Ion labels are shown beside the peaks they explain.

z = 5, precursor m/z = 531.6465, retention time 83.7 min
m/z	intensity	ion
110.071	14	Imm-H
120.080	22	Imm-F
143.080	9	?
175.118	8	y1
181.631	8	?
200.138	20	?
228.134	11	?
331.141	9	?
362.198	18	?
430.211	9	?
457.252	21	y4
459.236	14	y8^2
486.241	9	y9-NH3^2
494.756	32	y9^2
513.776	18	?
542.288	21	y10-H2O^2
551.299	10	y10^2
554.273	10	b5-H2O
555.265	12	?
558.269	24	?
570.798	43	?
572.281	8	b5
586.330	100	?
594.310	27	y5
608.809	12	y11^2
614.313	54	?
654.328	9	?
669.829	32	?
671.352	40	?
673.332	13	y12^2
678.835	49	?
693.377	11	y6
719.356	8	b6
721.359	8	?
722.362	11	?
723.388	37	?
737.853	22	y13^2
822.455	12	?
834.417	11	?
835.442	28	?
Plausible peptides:
- AYHSLFDQSMEEDIASHVHGPQR - confident, 99%
Theoretical neutral mass: 2653.1979 Da; Precursor error: -0.7 ppm; Intensity explained: 31%; Bonds covered: 12 of 22; Stretches of unproven order: A1-L5, D7-M10, S16-H17, G20-Q22

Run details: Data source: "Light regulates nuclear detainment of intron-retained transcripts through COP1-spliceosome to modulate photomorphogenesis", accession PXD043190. The sample was prepared from Arabidopsis thaliana. The study asks how light and the E3 ligase COP1 control intron retention and nuclear detainment of intron-retained transcripts through the spliceosome during Arabidopsis seedling photomorphogenesis. For this proteomics part, tagged dominant cop1-6 suppressor proteins (DCS1–DCS6) were immunoprecipitated from overexpression lines, and co-purified proteins were identified to define the DCS interactomes and their links to the spliceosome. Experimental condition: genotype: DCS3 overexpression (HA tag); treatment: immunoprecipitation bait DCS3 (HA tag). Cleavage enzyme: trypsin. For these measurements the instrument was Orbitrap Fusion and fragmentation was done by HCD.